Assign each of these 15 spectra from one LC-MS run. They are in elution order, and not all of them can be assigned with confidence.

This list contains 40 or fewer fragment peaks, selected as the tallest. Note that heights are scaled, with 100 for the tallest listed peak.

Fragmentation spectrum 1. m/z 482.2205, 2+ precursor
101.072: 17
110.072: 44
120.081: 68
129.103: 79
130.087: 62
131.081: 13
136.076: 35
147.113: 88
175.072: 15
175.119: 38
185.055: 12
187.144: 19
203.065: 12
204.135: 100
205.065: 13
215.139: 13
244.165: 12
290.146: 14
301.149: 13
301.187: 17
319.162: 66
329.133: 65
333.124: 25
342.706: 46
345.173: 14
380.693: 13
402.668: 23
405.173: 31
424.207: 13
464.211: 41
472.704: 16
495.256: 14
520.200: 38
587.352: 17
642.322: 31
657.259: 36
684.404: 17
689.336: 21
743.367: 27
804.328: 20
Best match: DSAGHGSGFK picked at isotope +1
ID confidence: very high, 99%
Next best: none found
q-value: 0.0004; Taxon: Gallus gallus; Measured neutral mass: 962.426 Da (M+1 peak)
Labelled peaks:
101.072: 17 = unknown
110.072: 44 = imm. H
120.081: 68 = imm. F
129.103: 79 = y1-H2O
130.087: 62 = y1-NH3
131.081: 13 = unknown
136.076: 35 = unknown
147.113: 88 = y1
175.072: 15 = a2
175.119: 38 = unknown
185.055: 12 = b2-H2O
187.144: 19 = unknown
203.065: 12 = b2
204.135: 100 = unknown
205.065: 13 = unknown
215.139: 13 = unknown
244.165: 12 = unknown
290.146: 14 = unknown
301.149: 13 = unknown
301.187: 17 = unknown
319.162: 66 = unknown
329.133: 65 = unknown
333.124: 25 = unknown
342.706: 46 = unknown
345.173: 14 = y7 2+
380.693: 13 = y8 2+
402.668: 23 = unknown
405.173: 31 = unknown
424.207: 13 = y9 2+
464.211: 41 = unknown
472.704: 16 = unknown
495.256: 14 = y5
520.200: 38 = unknown
587.352: 17 = unknown
642.322: 31 = unknown
657.259: 36 = unknown
684.404: 17 = unknown
689.336: 21 = y7
743.367: 27 = unknown
804.328: 20 = unknown

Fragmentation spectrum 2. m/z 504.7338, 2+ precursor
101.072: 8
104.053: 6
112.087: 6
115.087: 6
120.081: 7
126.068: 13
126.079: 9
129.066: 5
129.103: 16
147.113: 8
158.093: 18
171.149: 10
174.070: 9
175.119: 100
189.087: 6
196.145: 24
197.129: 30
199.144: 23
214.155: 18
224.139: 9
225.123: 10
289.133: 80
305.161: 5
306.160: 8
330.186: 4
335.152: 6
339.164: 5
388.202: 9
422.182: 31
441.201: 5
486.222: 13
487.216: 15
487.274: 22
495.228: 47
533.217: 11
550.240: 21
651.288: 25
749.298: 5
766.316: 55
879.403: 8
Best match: QLDTQSC(+57.02)R picked at isotope +1
ID confidence: very high, 99%
Next best: none found
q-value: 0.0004; Taxon: Gallus gallus; Measured neutral mass: 1007.453 Da (M+1 peak)
Labelled peaks:
101.072: 8 = a1
104.053: 6 = unknown
112.087: 6 = imm. R-NH3
115.087: 6 = unknown
120.081: 7 = unknown
126.068: 13 = unknown
126.079: 9 = unknown
129.066: 5 = unknown
129.103: 16 = unknown
147.113: 8 = unknown
158.093: 18 = y1-NH3
171.149: 10 = unknown
174.070: 9 = unknown
175.119: 100 = y1
189.087: 6 = unknown
196.145: 24 = unknown
197.129: 30 = unknown
199.144: 23 = unknown
214.155: 18 = a2
224.139: 9 = b2-H2O
225.123: 10 = b2-NH3
289.133: 80 = unknown
305.161: 5 = unknown
306.160: 8 = unknown
330.186: 4 = unknown
335.152: 6 = y2
339.164: 5 = b3-H2O
388.202: 9 = unknown
422.182: 31 = y3
441.201: 5 = b4-NH3
486.222: 13 = unknown
487.216: 15 = unknown
487.274: 22 = unknown
495.228: 47 = prec-H2O 2+
533.217: 11 = y4-NH3
550.240: 21 = y4
651.288: 25 = y5
749.298: 5 = y6-NH3
766.316: 55 = y6
879.403: 8 = y7

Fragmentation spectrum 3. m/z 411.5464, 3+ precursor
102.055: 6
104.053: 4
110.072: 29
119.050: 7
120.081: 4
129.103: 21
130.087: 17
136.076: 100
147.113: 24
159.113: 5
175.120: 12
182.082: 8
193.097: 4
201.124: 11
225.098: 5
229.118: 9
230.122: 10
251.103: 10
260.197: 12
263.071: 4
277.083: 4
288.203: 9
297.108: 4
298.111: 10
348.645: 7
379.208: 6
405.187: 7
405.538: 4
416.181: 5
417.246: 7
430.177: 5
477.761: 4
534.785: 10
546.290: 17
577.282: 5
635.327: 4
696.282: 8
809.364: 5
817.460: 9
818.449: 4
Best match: YGGHGYSHILK picked at isotope +1
ID confidence: very high, 99%
Next best: none found
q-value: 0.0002; Taxon: Gallus gallus; Measured neutral mass: 1231.617 Da (M+1 peak)
Labelled peaks:
102.055: 6 = unknown
104.053: 4 = unknown
110.072: 29 = imm. H
119.050: 7 = unknown
120.081: 4 = unknown
129.103: 21 = y1-H2O
130.087: 17 = y1-NH3
136.076: 100 = imm. Y
147.113: 24 = y1
159.113: 5 = unknown
175.120: 12 = unknown
182.082: 8 = unknown
193.097: 4 = a2
201.124: 11 = unknown
225.098: 5 = internal SH
229.118: 9 = unknown
230.122: 10 = unknown
251.103: 10 = internal YS
260.197: 12 = y2
263.071: 4 = unknown
277.083: 4 = unknown
288.203: 9 = unknown
297.108: 4 = unknown
298.111: 10 = unknown
348.645: 7 = unknown
379.208: 6 = unknown
405.187: 7 = unknown
405.538: 4 = prec-NH3 3+
416.181: 5 = unknown
417.246: 7 = unknown
430.177: 5 = b8 2+
477.761: 4 = y8 2+
534.785: 10 = y10 2+
546.290: 17 = unknown
577.282: 5 = unknown
635.327: 4 = unknown
696.282: 8 = unknown
809.364: 5 = unknown
817.460: 9 = y7
818.449: 4 = unknown

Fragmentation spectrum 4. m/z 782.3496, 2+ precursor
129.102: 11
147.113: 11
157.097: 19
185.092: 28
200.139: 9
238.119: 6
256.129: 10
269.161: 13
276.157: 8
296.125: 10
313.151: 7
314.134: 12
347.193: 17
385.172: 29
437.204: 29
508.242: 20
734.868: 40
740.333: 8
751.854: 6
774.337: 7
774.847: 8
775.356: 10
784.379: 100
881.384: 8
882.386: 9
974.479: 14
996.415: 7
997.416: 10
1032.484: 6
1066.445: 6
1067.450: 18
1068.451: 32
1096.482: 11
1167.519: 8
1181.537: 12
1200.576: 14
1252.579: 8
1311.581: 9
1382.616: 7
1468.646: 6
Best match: PSEAIADSSGVC(+57.02)QDK
ID confidence: high, 85%
Next best: none found
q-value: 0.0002; Taxon: Gallus gallus; Measured neutral mass: 1562.685 Da
Labelled peaks:
129.102: 11 = y1-H2O
147.113: 11 = y1
157.097: 19 = a2
185.092: 28 = b2
200.139: 9 = unknown
238.119: 6 = unknown
256.129: 10 = unknown
269.161: 13 = unknown
276.157: 8 = unknown
296.125: 10 = b3-H2O
313.151: 7 = unknown
314.134: 12 = b3
347.193: 17 = unknown
385.172: 29 = b4
437.204: 29 = unknown
508.242: 20 = unknown
734.868: 40 = unknown
740.333: 8 = unknown
751.854: 6 = unknown
774.337: 7 = unknown
774.847: 8 = unknown
775.356: 10 = unknown
784.379: 100 = unknown
881.384: 8 = unknown
882.386: 9 = unknown
974.479: 14 = unknown
996.415: 7 = unknown
997.416: 10 = unknown
1032.484: 6 = unknown
1066.445: 6 = y10
1067.450: 18 = unknown
1068.451: 32 = unknown
1096.482: 11 = unknown
1167.519: 8 = unknown
1181.537: 12 = unknown
1200.576: 14 = unknown
1252.579: 8 = unknown
1311.581: 9 = unknown
1382.616: 7 = unknown
1468.646: 6 = unknown

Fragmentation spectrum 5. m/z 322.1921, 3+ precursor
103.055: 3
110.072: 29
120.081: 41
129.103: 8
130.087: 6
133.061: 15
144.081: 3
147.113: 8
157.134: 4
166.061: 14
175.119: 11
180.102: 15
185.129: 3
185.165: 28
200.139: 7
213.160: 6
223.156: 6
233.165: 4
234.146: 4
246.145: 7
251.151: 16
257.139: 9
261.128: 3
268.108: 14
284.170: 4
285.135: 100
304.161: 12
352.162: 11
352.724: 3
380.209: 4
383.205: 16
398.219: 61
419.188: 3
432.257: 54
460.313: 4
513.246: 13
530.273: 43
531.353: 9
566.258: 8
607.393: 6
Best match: LM(+15.99)PPLIHK
ID confidence: very low, 35%
Next best: none found
Measured neutral mass: 963.554 Da
Labelled peaks:
103.055: 3 = unknown
110.072: 29 = imm. H
120.081: 41 = unknown
129.103: 8 = y1-H2O
130.087: 6 = y1-NH3
133.061: 15 = unknown
144.081: 3 = unknown
147.113: 8 = y1
157.134: 4 = unknown
166.061: 14 = unknown
175.119: 11 = unknown
180.102: 15 = unknown
185.129: 3 = unknown
185.165: 28 = unknown
200.139: 7 = unknown
213.160: 6 = unknown
223.156: 6 = unknown
233.165: 4 = unknown
234.146: 4 = unknown
246.145: 7 = unknown
251.151: 16 = unknown
257.139: 9 = unknown
261.128: 3 = b2
268.108: 14 = unknown
284.170: 4 = y2
285.135: 100 = unknown
304.161: 12 = unknown
352.162: 11 = unknown
352.724: 3 = y6 2+
380.209: 4 = unknown
383.205: 16 = unknown
398.219: 61 = unknown
419.188: 3 = unknown
432.257: 54 = unknown
460.313: 4 = unknown
513.246: 13 = unknown
530.273: 43 = unknown
531.353: 9 = unknown
566.258: 8 = unknown
607.393: 6 = y5

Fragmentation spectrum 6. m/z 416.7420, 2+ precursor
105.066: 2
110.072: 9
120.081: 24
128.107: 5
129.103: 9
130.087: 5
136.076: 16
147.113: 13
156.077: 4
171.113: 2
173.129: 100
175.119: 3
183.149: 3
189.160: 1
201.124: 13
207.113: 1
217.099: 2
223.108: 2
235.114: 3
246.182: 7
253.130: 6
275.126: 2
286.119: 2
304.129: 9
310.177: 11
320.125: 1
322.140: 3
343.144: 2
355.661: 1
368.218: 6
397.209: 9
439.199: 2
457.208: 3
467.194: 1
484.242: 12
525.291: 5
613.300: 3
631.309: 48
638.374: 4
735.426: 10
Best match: PPINVHR
ID confidence: moderate, 75%
Next best: none found
Measured neutral mass: 831.469 Da
Labelled peaks:
105.066: 2 = unknown
110.072: 9 = imm. H
120.081: 24 = unknown
128.107: 5 = unknown
129.103: 9 = unknown
130.087: 5 = unknown
136.076: 16 = unknown
147.113: 13 = unknown
156.077: 4 = unknown
171.113: 2 = unknown
173.129: 100 = unknown
175.119: 3 = y1
183.149: 3 = unknown
189.160: 1 = unknown
201.124: 13 = unknown
207.113: 1 = unknown
217.099: 2 = unknown
223.108: 2 = unknown
235.114: 3 = unknown
246.182: 7 = unknown
253.130: 6 = unknown
275.126: 2 = unknown
286.119: 2 = unknown
304.129: 9 = unknown
310.177: 11 = unknown
320.125: 1 = unknown
322.140: 3 = unknown
343.144: 2 = unknown
355.661: 1 = unknown
368.218: 6 = y6 2+
397.209: 9 = unknown
439.199: 2 = unknown
457.208: 3 = unknown
467.194: 1 = unknown
484.242: 12 = unknown
525.291: 5 = y4
613.300: 3 = unknown
631.309: 48 = unknown
638.374: 4 = y5
735.426: 10 = y6

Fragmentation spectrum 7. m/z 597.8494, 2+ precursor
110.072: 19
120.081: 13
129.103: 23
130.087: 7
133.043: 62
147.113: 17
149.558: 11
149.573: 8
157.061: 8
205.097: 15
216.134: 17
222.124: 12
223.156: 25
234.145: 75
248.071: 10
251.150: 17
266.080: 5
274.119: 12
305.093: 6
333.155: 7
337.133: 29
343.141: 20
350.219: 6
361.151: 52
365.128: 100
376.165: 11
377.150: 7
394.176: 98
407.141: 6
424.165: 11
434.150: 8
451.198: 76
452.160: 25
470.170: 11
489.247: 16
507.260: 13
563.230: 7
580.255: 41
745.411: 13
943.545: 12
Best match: HIVVPSETIAK picked at isotope +1
ID confidence: moderate, 65%
Next best: none found
Measured neutral mass: 1193.684 Da (M+1 peak)
Labelled peaks:
110.072: 19 = imm. H
120.081: 13 = unknown
129.103: 23 = y1-H2O
130.087: 7 = y1-NH3
133.043: 62 = unknown
147.113: 17 = y1
149.558: 11 = unknown
149.573: 8 = unknown
157.061: 8 = unknown
205.097: 15 = unknown
216.134: 17 = unknown
222.124: 12 = unknown
223.156: 25 = a2
234.145: 75 = unknown
248.071: 10 = unknown
251.150: 17 = b2
266.080: 5 = unknown
274.119: 12 = unknown
305.093: 6 = unknown
333.155: 7 = unknown
337.133: 29 = unknown
343.141: 20 = unknown
350.219: 6 = b3
361.151: 52 = unknown
365.128: 100 = unknown
376.165: 11 = unknown
377.150: 7 = unknown
394.176: 98 = unknown
407.141: 6 = unknown
424.165: 11 = unknown
434.150: 8 = unknown
451.198: 76 = unknown
452.160: 25 = unknown
470.170: 11 = unknown
489.247: 16 = unknown
507.260: 13 = unknown
563.230: 7 = unknown
580.255: 41 = unknown
745.411: 13 = y7
943.545: 12 = y9

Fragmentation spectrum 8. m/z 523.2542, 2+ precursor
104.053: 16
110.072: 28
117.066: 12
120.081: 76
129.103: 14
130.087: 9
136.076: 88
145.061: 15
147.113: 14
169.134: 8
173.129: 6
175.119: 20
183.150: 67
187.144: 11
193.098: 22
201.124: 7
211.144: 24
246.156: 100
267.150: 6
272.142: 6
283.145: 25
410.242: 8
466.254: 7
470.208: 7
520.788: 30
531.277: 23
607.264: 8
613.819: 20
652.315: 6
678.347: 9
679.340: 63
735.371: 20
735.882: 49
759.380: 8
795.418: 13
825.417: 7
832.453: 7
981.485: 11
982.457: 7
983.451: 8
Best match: GYFFPTN(+0.98)AK
ID confidence: moderate, 70%
Next best: none found
Measured neutral mass: 1044.494 Da
Labelled peaks:
104.053: 16 = unknown
110.072: 28 = unknown
117.066: 12 = unknown
120.081: 76 = imm. F
129.103: 14 = y1-H2O
130.087: 9 = y1-NH3
136.076: 88 = imm. Y
145.061: 15 = unknown
147.113: 14 = y1
169.134: 8 = unknown
173.129: 6 = unknown
175.119: 20 = unknown
183.150: 67 = unknown
187.144: 11 = unknown
193.098: 22 = a2
201.124: 7 = y2-NH3
211.144: 24 = unknown
246.156: 100 = unknown
267.150: 6 = unknown
272.142: 6 = unknown
283.145: 25 = unknown
410.242: 8 = unknown
466.254: 7 = unknown
470.208: 7 = unknown
520.788: 30 = unknown
531.277: 23 = y5
607.264: 8 = unknown
613.819: 20 = unknown
652.315: 6 = unknown
678.347: 9 = y6
679.340: 63 = unknown
735.371: 20 = unknown
735.882: 49 = unknown
759.380: 8 = unknown
795.418: 13 = unknown
825.417: 7 = y7
832.453: 7 = unknown
981.485: 11 = unknown
982.457: 7 = unknown
983.451: 8 = unknown

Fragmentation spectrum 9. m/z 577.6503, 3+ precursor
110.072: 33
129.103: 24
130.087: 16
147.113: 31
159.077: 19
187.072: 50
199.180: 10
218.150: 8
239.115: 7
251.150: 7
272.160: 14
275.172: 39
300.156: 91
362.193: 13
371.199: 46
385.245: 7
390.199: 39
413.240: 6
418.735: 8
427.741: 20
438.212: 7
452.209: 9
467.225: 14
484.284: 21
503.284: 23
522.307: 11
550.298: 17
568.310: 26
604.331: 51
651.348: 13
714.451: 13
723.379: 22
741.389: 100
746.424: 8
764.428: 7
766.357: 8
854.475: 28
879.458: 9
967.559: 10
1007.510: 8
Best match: ASILQELPTMPSKTSK
ID confidence: moderate, 75%
Next best: none found
Measured neutral mass: 1729.929 Da
Labelled peaks:
110.072: 33 = unknown
129.103: 24 = y1-H2O
130.087: 16 = y1-NH3
147.113: 31 = y1
159.077: 19 = b2
187.072: 50 = unknown
199.180: 10 = unknown
218.150: 8 = unknown
239.115: 7 = unknown
251.150: 7 = unknown
272.160: 14 = b3
275.172: 39 = unknown
300.156: 91 = unknown
362.193: 13 = unknown
371.199: 46 = unknown
385.245: 7 = b4
390.199: 39 = unknown
413.240: 6 = unknown
418.735: 8 = unknown
427.741: 20 = unknown
438.212: 7 = unknown
452.209: 9 = unknown
467.225: 14 = unknown
484.284: 21 = unknown
503.284: 23 = unknown
522.307: 11 = unknown
550.298: 17 = unknown
568.310: 26 = unknown
604.331: 51 = unknown
651.348: 13 = unknown
714.451: 13 = unknown
723.379: 22 = unknown
741.389: 100 = unknown
746.424: 8 = unknown
764.428: 7 = unknown
766.357: 8 = unknown
854.475: 28 = unknown
879.458: 9 = y8
967.559: 10 = unknown
1007.510: 8 = unknown

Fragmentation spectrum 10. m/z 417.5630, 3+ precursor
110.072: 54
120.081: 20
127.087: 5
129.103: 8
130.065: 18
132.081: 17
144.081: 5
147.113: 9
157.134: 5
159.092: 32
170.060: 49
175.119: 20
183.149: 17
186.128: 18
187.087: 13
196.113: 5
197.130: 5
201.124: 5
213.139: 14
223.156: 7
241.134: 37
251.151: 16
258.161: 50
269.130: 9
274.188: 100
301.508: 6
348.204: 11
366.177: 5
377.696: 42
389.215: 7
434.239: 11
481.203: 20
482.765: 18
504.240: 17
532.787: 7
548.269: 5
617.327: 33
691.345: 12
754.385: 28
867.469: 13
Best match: WVPLHLDDVR picked at isotope +1
ID confidence: very high, 99%
Next best: none found
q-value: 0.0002; Measured neutral mass: 1249.667 Da (M+1 peak)
Labelled peaks:
110.072: 54 = imm. H
120.081: 20 = unknown
127.087: 5 = unknown
129.103: 8 = unknown
130.065: 18 = unknown
132.081: 17 = unknown
144.081: 5 = unknown
147.113: 9 = unknown
157.134: 5 = unknown
159.092: 32 = imm. W
170.060: 49 = unknown
175.119: 20 = y1
183.149: 17 = unknown
186.128: 18 = unknown
187.087: 13 = unknown
196.113: 5 = unknown
197.130: 5 = internal VP
201.124: 5 = unknown
213.139: 14 = unknown
223.156: 7 = internal LH-CO
241.134: 37 = unknown
251.151: 16 = internal LH
258.161: 50 = a2
269.130: 9 = unknown
274.188: 100 = y2
301.508: 6 = unknown
348.204: 11 = internal PLH
366.177: 5 = internal HLD
377.696: 42 = y6 2+
389.215: 7 = y3
434.239: 11 = y7 2+
481.203: 20 = internal HLDD
482.765: 18 = y8 2+
504.240: 17 = y4
532.787: 7 = unknown
548.269: 5 = unknown
617.327: 33 = y5
691.345: 12 = internal PLHLDD
754.385: 28 = y6
867.469: 13 = y7

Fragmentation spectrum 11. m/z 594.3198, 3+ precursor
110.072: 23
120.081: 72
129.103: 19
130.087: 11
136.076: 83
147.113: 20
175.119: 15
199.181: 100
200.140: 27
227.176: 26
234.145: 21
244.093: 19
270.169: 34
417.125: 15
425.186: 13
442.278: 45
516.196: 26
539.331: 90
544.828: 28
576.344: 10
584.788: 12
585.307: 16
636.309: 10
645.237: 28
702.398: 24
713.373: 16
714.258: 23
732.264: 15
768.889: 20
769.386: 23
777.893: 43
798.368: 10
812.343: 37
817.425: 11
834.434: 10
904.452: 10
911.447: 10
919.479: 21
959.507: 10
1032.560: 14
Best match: LIEAANHIDDIAGTLSK
ID confidence: very high, 99%
Next best: none found
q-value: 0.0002; Measured neutral mass: 1779.938 Da; Peptide ends: one end was not made by the enzyme
Labelled peaks:
110.072: 23 = imm. H
120.081: 72 = unknown
129.103: 19 = y1-H2O
130.087: 11 = y1-NH3
136.076: 83 = unknown
147.113: 20 = y1
175.119: 15 = unknown
199.181: 100 = a2
200.140: 27 = unknown
227.176: 26 = b2
234.145: 21 = y2
244.093: 19 = unknown
270.169: 34 = unknown
417.125: 15 = unknown
425.186: 13 = unknown
442.278: 45 = unknown
516.196: 26 = unknown
539.331: 90 = unknown
544.828: 28 = unknown
576.344: 10 = unknown
584.788: 12 = unknown
585.307: 16 = y11 2+
636.309: 10 = unknown
645.237: 28 = unknown
702.398: 24 = unknown
713.373: 16 = y14 2+
714.258: 23 = unknown
732.264: 15 = unknown
768.889: 20 = y15-H2O 2+
769.386: 23 = y15-NH3 2+
777.893: 43 = y15 2+
798.368: 10 = unknown
812.343: 37 = unknown
817.425: 11 = unknown
834.434: 10 = y16 2+
904.452: 10 = unknown
911.447: 10 = unknown
919.479: 21 = y9
959.507: 10 = unknown
1032.560: 14 = y10

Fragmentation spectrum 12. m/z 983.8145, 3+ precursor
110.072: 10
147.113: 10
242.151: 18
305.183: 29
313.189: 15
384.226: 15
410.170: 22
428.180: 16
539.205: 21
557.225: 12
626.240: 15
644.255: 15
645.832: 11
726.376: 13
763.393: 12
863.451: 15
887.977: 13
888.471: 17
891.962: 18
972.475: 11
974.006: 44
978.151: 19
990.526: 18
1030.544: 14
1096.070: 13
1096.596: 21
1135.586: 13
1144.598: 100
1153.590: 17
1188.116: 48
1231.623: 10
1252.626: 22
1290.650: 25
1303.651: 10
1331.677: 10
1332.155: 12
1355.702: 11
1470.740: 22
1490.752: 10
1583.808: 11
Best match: EGTGTESPMIGDK(+57.02)VTVHYTGWLLDGTK
ID confidence: moderate, 70%
Next best: none found
Measured neutral mass: 2948.422 Da
Labelled peaks:
110.072: 10 = imm. H
147.113: 10 = y1
242.151: 18 = unknown
305.183: 29 = y3
313.189: 15 = unknown
384.226: 15 = unknown
410.170: 22 = unknown
428.180: 16 = b5-H2O
539.205: 21 = unknown
557.225: 12 = b6-H2O
626.240: 15 = unknown
644.255: 15 = b7-H2O
645.832: 11 = y11 2+
726.376: 13 = unknown
763.393: 12 = unknown
863.451: 15 = unknown
887.977: 13 = y15 2+
888.471: 17 = y15 2+ iso1
891.962: 18 = unknown
972.475: 11 = unknown
974.006: 44 = y17 2+
978.151: 19 = prec-NH3 3+
990.526: 18 = y9
1030.544: 14 = y18 2+
1096.070: 13 = y19 2+
1096.596: 21 = unknown
1135.586: 13 = y10-H2O
1144.598: 100 = y20 2+
1153.590: 17 = y10
1188.116: 48 = y21 2+
1231.623: 10 = unknown
1252.626: 22 = y22 2+
1290.650: 25 = y11
1303.651: 10 = unknown
1331.677: 10 = y24 2+
1332.155: 12 = unknown
1355.702: 11 = unknown
1470.740: 22 = unknown
1490.752: 10 = y13
1583.808: 11 = unknown

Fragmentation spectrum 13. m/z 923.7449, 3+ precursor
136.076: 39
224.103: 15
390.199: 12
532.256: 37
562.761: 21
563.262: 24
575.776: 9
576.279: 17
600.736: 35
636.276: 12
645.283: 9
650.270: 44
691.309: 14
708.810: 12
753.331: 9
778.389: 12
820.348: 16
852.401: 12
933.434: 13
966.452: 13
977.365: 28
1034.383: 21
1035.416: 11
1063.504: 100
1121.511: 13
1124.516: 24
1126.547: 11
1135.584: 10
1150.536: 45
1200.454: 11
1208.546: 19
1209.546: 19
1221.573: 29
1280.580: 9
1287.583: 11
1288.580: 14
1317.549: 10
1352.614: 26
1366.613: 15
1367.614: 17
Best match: SM(+15.99)DHFDDIGPSVVMASPGMMQSGLSR picked at isotope +1
ID confidence: high, 90%
Next best: none found
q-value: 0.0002; Measured neutral mass: 2768.213 Da (M+1 peak)
Labelled peaks:
136.076: 39 = unknown
224.103: 15 = unknown
390.199: 12 = unknown
532.256: 37 = y10 2+
562.761: 21 = unknown
563.262: 24 = unknown
575.776: 9 = y11 2+
576.279: 17 = y11 2+ iso1
600.736: 35 = b11-H2O 2+
636.276: 12 = unknown
645.283: 9 = unknown
650.270: 44 = b12-H2O 2+
691.309: 14 = unknown
708.810: 12 = b13 2+
753.331: 9 = unknown
778.389: 12 = y7
820.348: 16 = unknown
852.401: 12 = unknown
933.434: 13 = unknown
966.452: 13 = y9
977.365: 28 = b8
1034.383: 21 = b9
1035.416: 11 = unknown
1063.504: 100 = y10
1121.511: 13 = unknown
1124.516: 24 = unknown
1126.547: 11 = unknown
1135.584: 10 = unknown
1150.536: 45 = y11
1200.454: 11 = b11-H2O
1208.546: 19 = unknown
1209.546: 19 = unknown
1221.573: 29 = y12
1280.580: 9 = unknown
1287.583: 11 = unknown
1288.580: 14 = unknown
1317.549: 10 = b12
1352.614: 26 = y13
1366.613: 15 = unknown
1367.614: 17 = unknown

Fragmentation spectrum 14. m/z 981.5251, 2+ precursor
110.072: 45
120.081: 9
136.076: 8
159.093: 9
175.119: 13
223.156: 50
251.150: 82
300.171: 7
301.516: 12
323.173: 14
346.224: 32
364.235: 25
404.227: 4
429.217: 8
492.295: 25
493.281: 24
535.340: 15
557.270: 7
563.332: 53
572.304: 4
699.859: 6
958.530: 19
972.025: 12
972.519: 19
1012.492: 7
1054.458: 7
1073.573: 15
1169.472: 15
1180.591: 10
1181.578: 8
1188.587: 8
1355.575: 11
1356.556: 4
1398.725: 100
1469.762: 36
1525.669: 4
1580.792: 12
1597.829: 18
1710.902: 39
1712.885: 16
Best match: HLLQAPLDDAQEILQTR picked at isotope +1
ID confidence: very high, 99%
Next best: none found
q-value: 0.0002; Measured neutral mass: 1961.036 Da (M+1 peak)
Labelled peaks:
110.072: 45 = imm. H
120.081: 9 = unknown
136.076: 8 = unknown
159.093: 9 = unknown
175.119: 13 = y1
223.156: 50 = a2
251.150: 82 = b2
300.171: 7 = unknown
301.516: 12 = unknown
323.173: 14 = unknown
346.224: 32 = b3-H2O
364.235: 25 = b3
404.227: 4 = y3
429.217: 8 = unknown
492.295: 25 = b4
493.281: 24 = unknown
535.340: 15 = a5
557.270: 7 = unknown
563.332: 53 = b5
572.304: 4 = unknown
699.859: 6 = y12 2+
958.530: 19 = y8
972.025: 12 = prec-H2O 2+
972.519: 19 = prec-NH3 2+
1012.492: 7 = unknown
1054.458: 7 = unknown
1073.573: 15 = y9
1169.472: 15 = unknown
1180.591: 10 = unknown
1181.578: 8 = unknown
1188.587: 8 = y10
1355.575: 11 = unknown
1356.556: 4 = unknown
1398.725: 100 = y12
1469.762: 36 = y13
1525.669: 4 = unknown
1580.792: 12 = y14-NH3
1597.829: 18 = y14
1710.902: 39 = y15
1712.885: 16 = unknown

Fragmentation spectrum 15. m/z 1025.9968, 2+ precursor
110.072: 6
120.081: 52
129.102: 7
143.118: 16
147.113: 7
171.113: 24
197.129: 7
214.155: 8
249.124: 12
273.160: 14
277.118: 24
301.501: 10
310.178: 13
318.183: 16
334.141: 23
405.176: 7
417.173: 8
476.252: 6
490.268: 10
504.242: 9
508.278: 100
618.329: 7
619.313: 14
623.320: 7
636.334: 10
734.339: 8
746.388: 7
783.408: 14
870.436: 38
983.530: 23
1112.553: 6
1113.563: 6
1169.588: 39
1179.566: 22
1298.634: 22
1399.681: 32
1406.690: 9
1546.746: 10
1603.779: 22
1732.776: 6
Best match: AVFEGFTEGEISFQPTYK picked at isotope +1
ID confidence: very high, 99%
Next best: none found
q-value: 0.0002; Taxon: Gallus gallus; Measured neutral mass: 2049.979 Da (M+1 peak)
Labelled peaks:
110.072: 6 = unknown
120.081: 52 = imm. F
129.102: 7 = y1-H2O
143.118: 16 = a2
147.113: 7 = y1
171.113: 24 = b2
197.129: 7 = unknown
214.155: 8 = unknown
249.124: 12 = internal FT
273.160: 14 = unknown
277.118: 24 = internal FE
301.501: 10 = unknown
310.178: 13 = y2
318.183: 16 = b3
334.141: 23 = internal FEG
405.176: 7 = unknown
417.173: 8 = unknown
476.252: 6 = a5
490.268: 10 = y4-H2O
504.242: 9 = b5
508.278: 100 = y4
618.329: 7 = y5-H2O
619.313: 14 = y5-NH3
623.320: 7 = unknown
636.334: 10 = y5
734.339: 8 = b7-H2O
746.388: 7 = unknown
783.408: 14 = y6
870.436: 38 = y7
983.530: 23 = y8
1112.553: 6 = y9
1113.563: 6 = y9 iso1
1169.588: 39 = y10
1179.566: 22 = unknown
1298.634: 22 = y11
1399.681: 32 = y12
1406.690: 9 = unknown
1546.746: 10 = y13
1603.779: 22 = y14
1732.776: 6 = y15

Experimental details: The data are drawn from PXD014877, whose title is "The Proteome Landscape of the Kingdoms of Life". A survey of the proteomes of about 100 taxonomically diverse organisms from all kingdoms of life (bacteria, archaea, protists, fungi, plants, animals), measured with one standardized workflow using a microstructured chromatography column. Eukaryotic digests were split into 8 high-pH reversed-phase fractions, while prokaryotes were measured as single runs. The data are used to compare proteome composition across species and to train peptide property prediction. Experimental condition: organism: Gallus gallus; fraction: high-pH fraction 7. Peptides were produced with trypsin as the protease. Data were collected with HCD fragmentation on Q Exactive.